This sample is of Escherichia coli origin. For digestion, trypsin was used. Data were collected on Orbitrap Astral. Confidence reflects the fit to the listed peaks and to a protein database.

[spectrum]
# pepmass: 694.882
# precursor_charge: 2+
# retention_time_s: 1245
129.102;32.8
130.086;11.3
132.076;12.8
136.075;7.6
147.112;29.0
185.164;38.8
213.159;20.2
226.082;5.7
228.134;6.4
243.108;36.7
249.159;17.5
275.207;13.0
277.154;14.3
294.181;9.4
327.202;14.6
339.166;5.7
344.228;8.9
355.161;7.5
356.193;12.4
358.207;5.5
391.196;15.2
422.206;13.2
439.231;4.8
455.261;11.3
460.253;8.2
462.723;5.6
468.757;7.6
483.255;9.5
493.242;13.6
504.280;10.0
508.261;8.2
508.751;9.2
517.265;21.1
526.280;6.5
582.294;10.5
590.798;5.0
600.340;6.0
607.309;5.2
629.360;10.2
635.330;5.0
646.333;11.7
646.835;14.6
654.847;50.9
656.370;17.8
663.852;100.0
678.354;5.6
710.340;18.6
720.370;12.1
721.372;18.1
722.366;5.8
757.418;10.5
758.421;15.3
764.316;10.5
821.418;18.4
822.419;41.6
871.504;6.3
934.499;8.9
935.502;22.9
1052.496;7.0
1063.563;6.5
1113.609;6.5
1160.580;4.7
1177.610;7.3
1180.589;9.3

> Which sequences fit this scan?
VINQLTGGLAGM[+15.9949]AK (confidence 0.99)

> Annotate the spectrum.
a2 185.164; y1-H2O 129.102; y1 147.112; b2 213.159; y9 821.418; y8-CH4SO 656.370; b3 327.202; y5 493.242; y4 422.206; internal-INQ 356.193; y8 720.370; b4 455.261; y1-NH3 130.086; y9-CH4SO 757.418; y10 934.499; internal-GGL 228.134; y4-CH4SO 358.207

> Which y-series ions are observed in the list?
y1, y4, y5, y8, y9 and y10.